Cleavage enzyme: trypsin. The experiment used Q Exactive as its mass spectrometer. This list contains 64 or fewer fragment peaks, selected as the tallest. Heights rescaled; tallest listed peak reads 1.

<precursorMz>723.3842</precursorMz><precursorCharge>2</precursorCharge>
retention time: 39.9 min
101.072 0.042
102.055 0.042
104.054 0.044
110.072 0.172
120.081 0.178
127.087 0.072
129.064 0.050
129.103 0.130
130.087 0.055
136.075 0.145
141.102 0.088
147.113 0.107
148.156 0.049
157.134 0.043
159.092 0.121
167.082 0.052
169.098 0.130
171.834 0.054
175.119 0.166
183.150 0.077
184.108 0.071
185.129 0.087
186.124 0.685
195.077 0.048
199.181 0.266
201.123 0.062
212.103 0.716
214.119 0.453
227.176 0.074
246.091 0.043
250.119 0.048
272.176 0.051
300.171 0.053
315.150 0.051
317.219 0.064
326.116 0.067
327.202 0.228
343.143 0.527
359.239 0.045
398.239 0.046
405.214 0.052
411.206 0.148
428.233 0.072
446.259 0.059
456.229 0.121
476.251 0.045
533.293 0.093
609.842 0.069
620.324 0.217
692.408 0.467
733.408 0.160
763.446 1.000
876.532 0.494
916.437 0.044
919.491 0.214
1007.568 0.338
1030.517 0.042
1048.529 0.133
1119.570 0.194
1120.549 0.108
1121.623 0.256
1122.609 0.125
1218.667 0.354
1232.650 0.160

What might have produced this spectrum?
{"NVLAEWLSSQ(deam)GLK": "99%"}

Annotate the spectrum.
102.055 (immonium E), 129.103 (y1-H2O), 130.087 (y1-NH3), 147.113 (y1), 159.092 (immonium W), 186.124 (a2), 214.119 (b2), 317.219 (y3), 327.202 (b3), 398.239 (b4), 446.259 (y4), 533.293 (y5), 620.324 (y6), 733.408 (y7), 919.491 (y8), 1030.517 (y9-H2O), 1048.529 (y9), 1119.570 (y10), 1232.650 (y11)